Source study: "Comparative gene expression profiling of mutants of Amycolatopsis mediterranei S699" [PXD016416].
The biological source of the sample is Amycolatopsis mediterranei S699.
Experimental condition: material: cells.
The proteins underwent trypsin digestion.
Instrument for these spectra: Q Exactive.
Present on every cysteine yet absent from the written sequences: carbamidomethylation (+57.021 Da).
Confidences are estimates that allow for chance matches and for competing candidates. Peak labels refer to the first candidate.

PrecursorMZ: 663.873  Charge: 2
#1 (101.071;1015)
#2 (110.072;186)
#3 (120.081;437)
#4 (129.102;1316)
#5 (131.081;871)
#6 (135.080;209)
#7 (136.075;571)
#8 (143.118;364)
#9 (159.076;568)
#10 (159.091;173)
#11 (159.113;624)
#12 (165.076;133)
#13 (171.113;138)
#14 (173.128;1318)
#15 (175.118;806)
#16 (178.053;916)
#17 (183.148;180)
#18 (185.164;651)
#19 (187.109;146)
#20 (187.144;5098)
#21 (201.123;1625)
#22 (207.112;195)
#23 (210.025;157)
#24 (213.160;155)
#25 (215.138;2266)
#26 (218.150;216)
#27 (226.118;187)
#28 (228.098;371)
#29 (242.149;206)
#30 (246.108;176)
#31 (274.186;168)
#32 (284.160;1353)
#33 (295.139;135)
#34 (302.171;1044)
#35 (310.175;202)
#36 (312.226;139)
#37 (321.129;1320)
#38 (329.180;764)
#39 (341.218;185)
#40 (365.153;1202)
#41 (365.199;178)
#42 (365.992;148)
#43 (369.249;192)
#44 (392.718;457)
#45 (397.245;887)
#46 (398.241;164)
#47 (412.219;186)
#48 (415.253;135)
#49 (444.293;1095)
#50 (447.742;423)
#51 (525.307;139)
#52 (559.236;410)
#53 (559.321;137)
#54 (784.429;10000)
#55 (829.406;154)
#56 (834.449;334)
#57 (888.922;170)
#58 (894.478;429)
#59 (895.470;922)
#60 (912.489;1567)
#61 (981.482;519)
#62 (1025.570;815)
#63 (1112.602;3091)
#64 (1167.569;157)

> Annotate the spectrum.
mz,ion
175.118,y1
274.186,y2
444.293,y4
559.321,y5
784.429,y7
392.718,y7++
912.489,y8
1025.570,y9
1112.602,y10
215.138,b2
302.171,b3
415.253,b4
894.478,y8-H2O
447.742,y8-H2O++
284.160,b3-H2O
397.245,b4-H2O
525.307,b5-H2O
187.144,a2
143.118,int. GL-CO
171.113,int. GL
173.128,int. IS-CO
185.164,int. LV-CO
201.123,int. IS
213.160,int. LV
226.118,int. QP
242.149,int. LQ
329.180,int. SLQ
101.071,Imm-Q

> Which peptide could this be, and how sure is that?
TISLQPQDGLVR
Conf.: 99%
Alternatives: nothing close

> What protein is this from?
ATP synthase subunit beta (atpD, A0A9R0UD36), residues 65 to 76.

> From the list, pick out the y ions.
y1, y2, y4, y5, y7, y8, y9 and y10.

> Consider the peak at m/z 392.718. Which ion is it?
The ion observed at m/z 392.718 is y7++. It represents the last 7 residues (PQDGLVR), charge 2+.